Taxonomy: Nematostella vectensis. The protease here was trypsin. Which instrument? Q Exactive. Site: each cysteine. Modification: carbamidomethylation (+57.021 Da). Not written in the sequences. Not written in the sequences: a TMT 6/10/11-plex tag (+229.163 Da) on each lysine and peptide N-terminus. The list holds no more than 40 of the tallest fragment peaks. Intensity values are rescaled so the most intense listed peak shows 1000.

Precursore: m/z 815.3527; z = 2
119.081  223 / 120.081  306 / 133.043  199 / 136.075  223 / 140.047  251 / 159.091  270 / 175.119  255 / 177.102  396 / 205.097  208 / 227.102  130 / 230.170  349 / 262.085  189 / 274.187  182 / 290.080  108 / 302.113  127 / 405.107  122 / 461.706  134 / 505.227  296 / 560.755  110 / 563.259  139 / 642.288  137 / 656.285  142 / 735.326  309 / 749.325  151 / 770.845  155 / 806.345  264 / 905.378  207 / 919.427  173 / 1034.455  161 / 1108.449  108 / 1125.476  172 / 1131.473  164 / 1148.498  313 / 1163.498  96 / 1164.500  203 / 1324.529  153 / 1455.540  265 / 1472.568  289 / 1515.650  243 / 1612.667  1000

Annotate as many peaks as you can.
133.043 imm. C(cam); 136.075 imm. Y; 159.091 imm. W; 230.170 intact tag; 302.113 y2-NH3; 461.706 b5²⁺; 505.227 b2; 656.285 b8²⁺; 749.325 b9²⁺; 806.345 prec-H2O²⁺; 905.378 b5-NH3; 1108.449 y8-NH3; 1125.476 y8; 1131.473 b7-NH3; 1148.498 b7

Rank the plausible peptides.
CDTCRPEYWN
Match probability: 0.99

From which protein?
Laminin subunit gamma-1 (NEMVEDRAFT_v1g119462, A7SIF3), residues 902 to 911.

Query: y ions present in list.
y8.